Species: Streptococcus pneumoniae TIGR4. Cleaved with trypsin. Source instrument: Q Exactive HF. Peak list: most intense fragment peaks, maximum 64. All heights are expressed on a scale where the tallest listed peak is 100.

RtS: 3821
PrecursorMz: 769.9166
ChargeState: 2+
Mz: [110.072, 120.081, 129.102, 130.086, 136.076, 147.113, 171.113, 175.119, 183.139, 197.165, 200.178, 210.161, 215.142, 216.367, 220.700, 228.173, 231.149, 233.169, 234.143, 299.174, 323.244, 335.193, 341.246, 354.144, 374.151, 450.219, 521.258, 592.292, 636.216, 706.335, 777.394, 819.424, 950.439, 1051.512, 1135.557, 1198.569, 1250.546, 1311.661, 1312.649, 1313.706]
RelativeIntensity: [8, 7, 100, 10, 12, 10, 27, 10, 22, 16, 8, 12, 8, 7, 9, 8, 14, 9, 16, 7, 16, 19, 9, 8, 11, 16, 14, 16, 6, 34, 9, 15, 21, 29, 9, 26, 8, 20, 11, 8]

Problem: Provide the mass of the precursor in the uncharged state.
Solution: Applying (m/z − 1.00728) × 2 yields 1537.819 Da.

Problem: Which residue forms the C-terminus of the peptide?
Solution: K, that is, lysine.

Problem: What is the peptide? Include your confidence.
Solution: KVLFTMINAADTSK
Estimated confidence: 0.99
Close rivals: none found

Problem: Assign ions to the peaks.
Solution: 129.102 [y1-H2O] | 706.335 [y7] | 1051.512 [y10] | 1198.569 [y11] | 1311.661 [y12] | 335.193 [y3] | 450.219 [y4] | 323.244 [b3-H2O] | 592.292 [y6] | 234.143 [y2] | 819.424 [y8] | 521.258 [y5] | 210.161 [b2-H2O] | 147.113 [y1] | 130.086 [y1-NH3] | 228.173 [b2] | 200.178 [a2] | 299.174 [INA internal] | 120.081 [Imm-F]

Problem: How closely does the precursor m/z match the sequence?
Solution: Against the calculated m/z of 769.9160, the error is +0.8 ppm.

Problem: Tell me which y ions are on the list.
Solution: y1, y2, y3, y4, y5, y6, y7, y8, y10, y11 and y12.